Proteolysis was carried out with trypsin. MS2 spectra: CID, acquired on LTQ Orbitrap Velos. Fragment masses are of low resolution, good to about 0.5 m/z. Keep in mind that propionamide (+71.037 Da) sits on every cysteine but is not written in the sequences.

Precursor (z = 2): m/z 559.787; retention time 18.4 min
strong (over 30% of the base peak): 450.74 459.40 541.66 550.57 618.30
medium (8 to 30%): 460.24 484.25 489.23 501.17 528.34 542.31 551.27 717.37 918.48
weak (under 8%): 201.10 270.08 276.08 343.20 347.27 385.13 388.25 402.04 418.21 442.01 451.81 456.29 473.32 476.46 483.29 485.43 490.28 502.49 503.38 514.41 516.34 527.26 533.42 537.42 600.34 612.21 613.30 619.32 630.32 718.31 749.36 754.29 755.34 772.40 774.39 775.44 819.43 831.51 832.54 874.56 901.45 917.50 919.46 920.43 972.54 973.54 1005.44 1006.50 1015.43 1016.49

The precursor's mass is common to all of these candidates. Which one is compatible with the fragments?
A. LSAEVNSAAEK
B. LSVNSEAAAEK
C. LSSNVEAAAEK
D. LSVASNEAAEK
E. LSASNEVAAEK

It's C: LSSNVEAAAEK. Matched b and y ions stand at 12 for A, 15 for B, 17 for C, 11 for D and 11 for E.

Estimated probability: 99%
Marked peaks:
precursor-H2O²⁺	550.57
y(9)-H2O²⁺	450.74
y(6)	618.30
y(9)	918.48
y(7)	717.37
b(5)	501.17
y(5)	489.23
b(5)-NH3	484.25
y(6)+i	619.32
y(8)	831.51
y(9)+i	919.46
y(10)	1005.44
b(2)	201.10
y(3)	347.27
y(4)	418.21
b(5)-H2O	483.29
y(10)+i	1006.50
b(8)	772.40
y(7)+i	718.31
b(3)-H2O	270.08
b(10)	972.54
b(8)-NH3	755.34
b(6)	630.32
y(8)+i	832.54
y(5)+i	490.28